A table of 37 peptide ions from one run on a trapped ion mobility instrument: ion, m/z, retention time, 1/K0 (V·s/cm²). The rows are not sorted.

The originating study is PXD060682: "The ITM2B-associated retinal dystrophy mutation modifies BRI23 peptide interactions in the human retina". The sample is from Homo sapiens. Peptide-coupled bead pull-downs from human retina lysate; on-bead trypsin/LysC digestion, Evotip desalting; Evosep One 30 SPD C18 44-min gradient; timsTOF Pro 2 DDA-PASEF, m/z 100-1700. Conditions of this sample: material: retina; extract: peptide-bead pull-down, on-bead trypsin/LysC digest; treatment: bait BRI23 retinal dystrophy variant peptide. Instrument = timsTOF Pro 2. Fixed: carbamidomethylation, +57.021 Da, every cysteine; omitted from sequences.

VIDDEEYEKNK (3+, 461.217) RT 8.8 min; 1/K0 = 0.781
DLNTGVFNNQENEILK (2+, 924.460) RT 32.1 min; 1/K0 = 1.123
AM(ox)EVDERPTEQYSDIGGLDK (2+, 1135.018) RT 23.1 min; 1/K0 = 1.237
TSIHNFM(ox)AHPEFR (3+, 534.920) RT 21.8 min; 1/K0 = 0.875
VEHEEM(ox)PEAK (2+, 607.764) RT 7.4 min; 1/K0 = 0.896
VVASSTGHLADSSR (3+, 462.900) RT 7.7 min; 1/K0 = 0.761
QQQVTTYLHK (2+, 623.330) RT 13.0 min; 1/K0 = 0.937
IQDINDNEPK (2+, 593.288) RT 9.3 min; 1/K0 = 0.936
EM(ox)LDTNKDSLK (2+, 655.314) RT 11.7 min; 1/K0 = 0.980
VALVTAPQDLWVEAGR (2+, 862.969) RT 37.5 min; 1/K0 = 1.104
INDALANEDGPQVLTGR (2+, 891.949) RT 25.8 min; 1/K0 = 1.104
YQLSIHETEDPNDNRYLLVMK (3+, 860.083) RT 31.1 min; 1/K0 = 1.060
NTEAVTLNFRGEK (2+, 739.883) RT 18.9 min; 1/K0 = 1.032
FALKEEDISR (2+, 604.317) RT 17.3 min; 1/K0 = 0.935
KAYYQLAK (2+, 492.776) RT 11.1 min; 1/K0 = 0.862
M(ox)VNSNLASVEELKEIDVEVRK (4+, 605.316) RT 32.8 min; 1/K0 = 0.877
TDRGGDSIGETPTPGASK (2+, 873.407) RT 11.5 min; 1/K0 = 1.064
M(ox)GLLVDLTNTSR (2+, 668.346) RT 34.6 min; 1/K0 = 0.968
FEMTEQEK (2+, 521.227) RT 11.4 min; 1/K0 = 0.860
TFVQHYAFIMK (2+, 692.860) RT 29.2 min; 1/K0 = 1.026
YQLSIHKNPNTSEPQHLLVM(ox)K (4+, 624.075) RT 22.1 min; 1/K0 = 0.924
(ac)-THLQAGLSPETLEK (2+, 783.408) RT 26.3 min; 1/K0 = 1.069
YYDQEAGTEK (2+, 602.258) RT 7.4 min; 1/K0 = 0.889
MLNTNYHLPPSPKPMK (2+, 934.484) RT 20.2 min; 1/K0 = 1.167
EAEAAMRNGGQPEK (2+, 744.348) RT 14.5 min; 1/K0 = 1.038
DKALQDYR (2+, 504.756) RT 9.0 min; 1/K0 = 0.847
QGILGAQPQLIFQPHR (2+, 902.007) RT 34.2 min; 1/K0 = 1.152
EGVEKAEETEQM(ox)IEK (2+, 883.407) RT 15.8 min; 1/K0 = 1.145
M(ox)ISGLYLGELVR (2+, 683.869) RT 39.4 min; 1/K0 = 1.003
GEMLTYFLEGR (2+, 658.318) RT 38.9 min; 1/K0 = 0.966
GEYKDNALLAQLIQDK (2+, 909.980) RT 35.5 min; 1/K0 = 1.174
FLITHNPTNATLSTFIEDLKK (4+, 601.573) RT 40.1 min; 1/K0 = 0.881
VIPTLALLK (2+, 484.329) RT 36.7 min; 1/K0 = 0.854
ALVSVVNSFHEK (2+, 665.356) RT 23.9 min; 1/K0 = 1.025
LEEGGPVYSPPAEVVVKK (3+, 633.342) RT 22.4 min; 1/K0 = 0.904
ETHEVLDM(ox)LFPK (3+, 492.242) RT 36.2 min; 1/K0 = 0.790
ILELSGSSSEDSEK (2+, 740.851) RT 16.2 min; 1/K0 = 1.028